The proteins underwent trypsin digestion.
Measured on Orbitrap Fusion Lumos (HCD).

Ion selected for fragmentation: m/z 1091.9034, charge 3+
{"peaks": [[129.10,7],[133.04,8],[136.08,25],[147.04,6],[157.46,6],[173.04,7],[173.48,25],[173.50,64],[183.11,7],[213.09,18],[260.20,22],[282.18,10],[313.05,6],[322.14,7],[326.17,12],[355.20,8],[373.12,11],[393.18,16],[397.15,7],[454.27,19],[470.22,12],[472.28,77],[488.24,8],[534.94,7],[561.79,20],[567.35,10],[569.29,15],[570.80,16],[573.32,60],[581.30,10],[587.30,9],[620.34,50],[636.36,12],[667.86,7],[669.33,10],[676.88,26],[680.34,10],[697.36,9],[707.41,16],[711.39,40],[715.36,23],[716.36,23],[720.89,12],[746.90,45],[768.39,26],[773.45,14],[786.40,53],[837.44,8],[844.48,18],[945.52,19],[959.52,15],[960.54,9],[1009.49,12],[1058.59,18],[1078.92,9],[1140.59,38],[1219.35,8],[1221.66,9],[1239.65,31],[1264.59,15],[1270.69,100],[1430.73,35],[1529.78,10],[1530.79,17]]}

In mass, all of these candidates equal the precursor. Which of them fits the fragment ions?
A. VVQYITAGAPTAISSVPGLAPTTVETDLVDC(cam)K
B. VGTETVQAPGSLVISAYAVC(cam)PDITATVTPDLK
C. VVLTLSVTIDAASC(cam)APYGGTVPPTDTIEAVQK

B: VGTETVQAPGSLVISAYAVC(cam)PDITATVTPDLK. For the b and y ions, the match counts are 0 for A, 16 for B and 1 for C.

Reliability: very high
Peaks accounted for: 129.10 = a2, 133.04 = immonium C(cam), 136.08 = immonium Y, 213.09 = int(PD), 260.20 = y2, 322.14 = int(SAY), 326.17 = int(PDI), 355.20 = int(PGSL), 373.12 = int(C(cam)PD), 393.18 = int(SAYA), 454.27 = y4-H2O, 470.22 = b5-H2O, 472.28 = y4, 488.24 = b5, 567.35 = int(PGSLVI), 569.29 = b6-H2O, 573.32 = y5, 587.30 = b6, 697.36 = b7-H2O, 715.36 = b7, 768.39 = b8-H2O, 773.45 = y7, 786.40 = b8, 844.48 = y8, 945.52 = y9, 1009.49 = b11-H2O, 1058.59 = y10, 1140.59 = b12, 1221.66 = b13-H2O, 1239.65 = b13, 1270.69 = y12, 1430.73 = y13, 1529.78 = y14, 1530.79 = y14 13C